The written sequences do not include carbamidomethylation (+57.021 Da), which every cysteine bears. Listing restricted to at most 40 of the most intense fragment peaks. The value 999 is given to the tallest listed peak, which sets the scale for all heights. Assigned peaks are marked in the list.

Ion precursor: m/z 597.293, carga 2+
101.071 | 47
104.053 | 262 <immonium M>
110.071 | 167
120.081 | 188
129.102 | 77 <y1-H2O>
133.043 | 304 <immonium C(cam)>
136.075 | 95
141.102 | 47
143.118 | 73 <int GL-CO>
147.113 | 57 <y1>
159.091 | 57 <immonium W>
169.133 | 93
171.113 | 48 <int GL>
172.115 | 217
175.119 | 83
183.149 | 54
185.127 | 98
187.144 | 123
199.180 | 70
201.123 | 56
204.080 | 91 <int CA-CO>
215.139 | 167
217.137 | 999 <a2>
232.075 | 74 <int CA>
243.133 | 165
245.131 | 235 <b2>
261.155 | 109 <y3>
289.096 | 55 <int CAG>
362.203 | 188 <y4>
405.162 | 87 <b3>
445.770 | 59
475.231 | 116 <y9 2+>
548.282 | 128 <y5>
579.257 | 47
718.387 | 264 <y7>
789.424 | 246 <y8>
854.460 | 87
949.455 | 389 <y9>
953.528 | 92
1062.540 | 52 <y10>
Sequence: MLCAGLWTGGK
Confidence in the match: near certain
Formula: C52H84N14O14S2 | Monoisotopic mass: 1192.5733 Da

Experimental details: Material from Homo sapiens was analysed. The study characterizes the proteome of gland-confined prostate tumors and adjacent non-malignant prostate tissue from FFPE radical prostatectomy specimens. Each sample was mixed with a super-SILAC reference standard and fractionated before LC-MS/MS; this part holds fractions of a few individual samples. The sample: material: FFPE prostate tissue; method: super-SILAC spike-in, SAX fractionation, Q Exactive. Acquired with HCD fragmentation.